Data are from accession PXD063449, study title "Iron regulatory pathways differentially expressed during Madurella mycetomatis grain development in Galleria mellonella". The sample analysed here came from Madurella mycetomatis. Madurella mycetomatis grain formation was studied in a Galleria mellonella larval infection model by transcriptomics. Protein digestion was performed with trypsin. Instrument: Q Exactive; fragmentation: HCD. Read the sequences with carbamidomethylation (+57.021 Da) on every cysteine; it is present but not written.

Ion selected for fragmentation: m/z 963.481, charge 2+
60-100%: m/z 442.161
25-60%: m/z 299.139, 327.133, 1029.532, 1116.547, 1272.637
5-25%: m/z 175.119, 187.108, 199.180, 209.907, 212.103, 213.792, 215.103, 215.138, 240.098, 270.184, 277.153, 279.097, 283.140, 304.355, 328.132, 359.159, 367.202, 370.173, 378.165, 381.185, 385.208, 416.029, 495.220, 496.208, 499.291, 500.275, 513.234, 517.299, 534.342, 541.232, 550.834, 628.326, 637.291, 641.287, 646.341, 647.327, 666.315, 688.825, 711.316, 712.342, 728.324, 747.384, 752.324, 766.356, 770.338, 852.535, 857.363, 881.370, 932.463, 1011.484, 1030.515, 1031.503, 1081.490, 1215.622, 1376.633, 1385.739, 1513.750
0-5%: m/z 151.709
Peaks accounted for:
mz,ion
517.299,y4
646.341,y5 +E
747.384,y6 +T
932.463,y8 +NA
1029.532,y9 +P
1116.547,y10 +S
1215.622,y11 +V
1272.637,y12 +G
1385.739,y13 +L
327.133,b2 +YY
442.161,b3 +D
541.232,b4 +V
499.291,y4-H2O
500.275,y4-NH3
628.326,y5-H2O
299.139,a2
513.234,a4
187.108,internal-VS
212.103,internal-PN
215.103,internal-DV
270.184,internal-VLG
279.097,internal-YD
283.140,internal-PNA
359.159,internal-TEQ
370.173,internal-SPNA
378.165,internal-YDV
385.208,internal-DVLG
641.287,internal-PNATEQ
Call: YYDVLGVSPNATEQELK (confidence 99%)
Modifications: none | Chemical formula: C86H132N20O30 | Theoretical neutral mass: 1924.9418 Da | Explained intensity: 64% | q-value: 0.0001 | Stretches of unproven order: N10-A11, Q14-K17